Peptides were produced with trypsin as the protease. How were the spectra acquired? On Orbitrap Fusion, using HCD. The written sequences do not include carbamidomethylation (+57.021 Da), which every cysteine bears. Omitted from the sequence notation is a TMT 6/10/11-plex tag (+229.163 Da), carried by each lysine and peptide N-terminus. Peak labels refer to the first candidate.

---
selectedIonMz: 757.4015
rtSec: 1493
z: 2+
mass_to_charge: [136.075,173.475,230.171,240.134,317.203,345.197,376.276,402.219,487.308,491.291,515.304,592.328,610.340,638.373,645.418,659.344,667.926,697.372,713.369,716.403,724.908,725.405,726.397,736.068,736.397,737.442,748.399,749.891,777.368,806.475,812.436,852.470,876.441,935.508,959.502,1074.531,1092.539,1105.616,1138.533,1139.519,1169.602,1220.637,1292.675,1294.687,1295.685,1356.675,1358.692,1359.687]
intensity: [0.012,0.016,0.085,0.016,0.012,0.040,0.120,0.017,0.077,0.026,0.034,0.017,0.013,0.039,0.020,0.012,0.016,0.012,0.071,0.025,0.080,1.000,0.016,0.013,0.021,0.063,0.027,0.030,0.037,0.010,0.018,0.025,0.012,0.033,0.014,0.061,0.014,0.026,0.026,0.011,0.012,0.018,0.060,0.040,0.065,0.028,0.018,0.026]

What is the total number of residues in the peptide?
9 residues in total.

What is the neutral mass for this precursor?
Computed: 1512.788 Da. Method: (m/z − 1.00728) × 2.

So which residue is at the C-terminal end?
K (lysine).

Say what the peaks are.
230.171 = tag ion, 317.203 = a1, 345.197 = b1, 376.276 = y1, 402.219 = b2, 487.308 = a3, 515.304 = b3, 638.373 = y3, 713.369 = b5-CH4SO, 725.405 = precursor-CH4SO^2+, 737.442 = y4, 748.399 = precursor-H2O^2+, 777.368 = b5, 812.436 = b6-CH4SO, 852.470 = y5, 876.441 = b6, 935.508 = y6-CH4SO, 959.502 = b7-CH4SO, 1074.531 = b8-CH4SO, 1105.616 = y8-CH4SO, 1138.533 = b8, 1169.602 = y8

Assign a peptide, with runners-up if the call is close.
DGIM(+15.99)DVFDK
Assignment confidence: very high